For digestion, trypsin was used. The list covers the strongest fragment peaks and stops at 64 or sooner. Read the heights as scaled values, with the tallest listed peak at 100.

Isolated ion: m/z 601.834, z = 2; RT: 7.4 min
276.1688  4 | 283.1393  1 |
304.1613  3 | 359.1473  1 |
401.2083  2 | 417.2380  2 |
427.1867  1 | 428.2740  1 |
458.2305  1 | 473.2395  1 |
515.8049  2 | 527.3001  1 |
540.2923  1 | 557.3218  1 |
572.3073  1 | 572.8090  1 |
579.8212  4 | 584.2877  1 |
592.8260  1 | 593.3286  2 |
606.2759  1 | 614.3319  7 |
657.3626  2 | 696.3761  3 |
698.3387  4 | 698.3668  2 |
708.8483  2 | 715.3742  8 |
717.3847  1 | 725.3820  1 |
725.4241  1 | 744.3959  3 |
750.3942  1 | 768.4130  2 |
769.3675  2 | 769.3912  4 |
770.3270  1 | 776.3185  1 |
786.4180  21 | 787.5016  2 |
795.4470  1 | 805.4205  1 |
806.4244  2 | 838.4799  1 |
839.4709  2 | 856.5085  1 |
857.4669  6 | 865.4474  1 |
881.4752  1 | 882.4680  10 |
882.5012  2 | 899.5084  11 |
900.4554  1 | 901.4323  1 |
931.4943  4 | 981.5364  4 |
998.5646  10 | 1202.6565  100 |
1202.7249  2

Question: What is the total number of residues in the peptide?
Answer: A total of 10 residues.

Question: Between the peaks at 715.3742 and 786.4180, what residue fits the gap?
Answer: The spacing of 71.0438 matches alanine (A), whose residue mass is 71.0371.

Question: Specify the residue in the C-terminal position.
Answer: Arginine, i.e. R.

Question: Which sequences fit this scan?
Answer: [Carbamidomethyl]-FVIATGERPR, very likely

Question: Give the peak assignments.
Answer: {"precursor": 1202.66, "y7": 786.42, "y8": 899.51, "y9": 998.56, "y8-NH3": 882.47, "y6": 715.37, "y5": 614.33, "y9-NH3": 981.54, "a2": 276.17, "b8": 931.49, "y7-NH3": 769.39, "b2": 304.16, "precursor-NH3 2+": 593.33, "y6-NH3": 698.37, "y7-H2O": 768.41, "y3": 428.27, "precursor-H2O 2+": 592.83, "y8-H2O": 881.48, "y4-NH3": 540.29, "y4": 557.32}